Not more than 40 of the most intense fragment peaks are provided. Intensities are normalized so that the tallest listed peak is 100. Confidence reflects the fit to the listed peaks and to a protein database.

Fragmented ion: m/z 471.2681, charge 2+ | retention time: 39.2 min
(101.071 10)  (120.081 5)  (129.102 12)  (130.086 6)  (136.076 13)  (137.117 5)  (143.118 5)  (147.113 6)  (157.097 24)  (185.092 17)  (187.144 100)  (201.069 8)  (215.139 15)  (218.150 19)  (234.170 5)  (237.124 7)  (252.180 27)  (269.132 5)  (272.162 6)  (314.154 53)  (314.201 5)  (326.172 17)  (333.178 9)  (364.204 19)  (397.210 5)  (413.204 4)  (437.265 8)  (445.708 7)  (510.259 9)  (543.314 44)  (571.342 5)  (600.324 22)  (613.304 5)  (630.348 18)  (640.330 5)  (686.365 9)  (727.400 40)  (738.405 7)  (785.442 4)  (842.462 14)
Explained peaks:
147.113 → y1 +K
218.150 → y2 +A
333.178 → y3 +D
543.314 → y5 +PI
272.162 → y5++
630.348 → y6 +S
727.400 → y7 +P
364.204 → y7++
215.139 → b2 +TL
129.102 → y1-H2O
130.086 → y1-NH3
187.144 → a2
157.097 → internal-PS-CO
185.092 → internal-PS
326.172 → internal-PID
397.210 → internal-PIDA
413.204 → internal-SPID
510.259 → internal-PSPID
Call: TLPSPIDAK
Estimated probability: 0.99
Runners-up: none
Theoretical neutral mass: 940.5229 Da
Precursor mass error: -1.4 ppm
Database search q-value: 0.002
Source protein: DNA-binding protein RFX7 (RFX7, Q2KHR2)
Protein's organism: Homo sapiens
Neutral mass: 940.522 Da

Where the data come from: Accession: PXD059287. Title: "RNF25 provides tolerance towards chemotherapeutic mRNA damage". Source organism: Homo sapiens. SILAC HAP1 lysates (RIPA, 500 mM NaCl, sonication) pooled 1:1:1, acetone precipitated, trypsin digested; diGly antibody or TiO2 enrichment, SCX fractionation, StageTips; nanoLC C18 55 cm, DDA top15 HCD on Orbitrap. Recorded for this sample: strain: HAP1; material: cells; dose: 5 µM; time: 4 hours; extract: diGly (ubiquitin remnant) peptide enrichment. Digestion was done with trypsin. Instrument: Q Exactive Plus; fragmentation: HCD.